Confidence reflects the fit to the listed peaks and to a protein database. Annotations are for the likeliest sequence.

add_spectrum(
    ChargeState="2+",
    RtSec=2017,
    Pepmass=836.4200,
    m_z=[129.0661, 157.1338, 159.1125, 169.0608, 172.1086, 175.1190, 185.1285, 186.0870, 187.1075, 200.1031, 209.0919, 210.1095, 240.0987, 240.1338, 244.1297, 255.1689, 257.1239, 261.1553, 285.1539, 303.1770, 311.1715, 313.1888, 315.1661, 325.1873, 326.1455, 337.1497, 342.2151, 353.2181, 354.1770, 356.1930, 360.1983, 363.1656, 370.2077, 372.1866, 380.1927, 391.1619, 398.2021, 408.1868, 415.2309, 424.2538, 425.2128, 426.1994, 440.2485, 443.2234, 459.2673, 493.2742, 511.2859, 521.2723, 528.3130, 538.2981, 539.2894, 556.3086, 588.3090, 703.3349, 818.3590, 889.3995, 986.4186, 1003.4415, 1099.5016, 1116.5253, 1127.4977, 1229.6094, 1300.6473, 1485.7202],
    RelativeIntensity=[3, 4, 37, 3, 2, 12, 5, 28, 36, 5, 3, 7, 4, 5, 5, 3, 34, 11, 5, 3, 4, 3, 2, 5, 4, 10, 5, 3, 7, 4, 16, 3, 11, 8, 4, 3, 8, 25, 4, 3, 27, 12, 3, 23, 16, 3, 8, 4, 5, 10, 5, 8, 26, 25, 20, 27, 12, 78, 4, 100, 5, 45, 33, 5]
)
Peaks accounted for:
| m/z | ion |
|---|---|
| 175.12 | y1 |
| 303.18 | y2 |
| 360.20 | y3 |
| 459.27 | y4 |
| 588.31 | y5 |
| 703.33 | y6 |
| 818.36 | y7 |
| 889.40 | y8 |
| 1003.44 | y9 |
| 1116.53 | y10 |
| 1229.61 | y11 |
| 1300.65 | y12 |
| 1485.72 | y14 |
| 187.11 | b2 |
| 244.13 | b3 |
| 372.19 | b4 |
| 443.22 | b5 |
| 556.31 | b6 |
| 986.42 | y9-NH3 |
| 1099.50 | y10-NH3 |
| 354.18 | b4-H2O |
| 425.21 | b5-H2O |
| 426.20 | b5-NH3 |
| 538.30 | b6-H2O |
| 159.11 | a2 |
| 415.23 | a5 |
| 528.31 | a6 |
| 157.13 | internal AI-CO |
| 172.11 | internal QA-CO |
| 185.13 | internal AI |
| 186.09 | internal GQ |
| 200.10 | internal QA |
| 257.12 | internal GQA |
| 285.15 | internal VGQ |
| 313.19 | internal QAI |
| 356.19 | internal VGQA |
| 370.21 | internal GQAI |
Putative peptide: SVGQAIINADDEVGQR
How sure: 99%
Chemical formula: C68H114N22O27
Theoretical neutral mass: 1670.8224 Da
Observed mass: 1670.825 Da
Peptide ends: one end was not made by the enzyme

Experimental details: Peptides were produced with trypsin as the protease. Fragmentation was carried out by HCD, with Q Exactive as the instrument.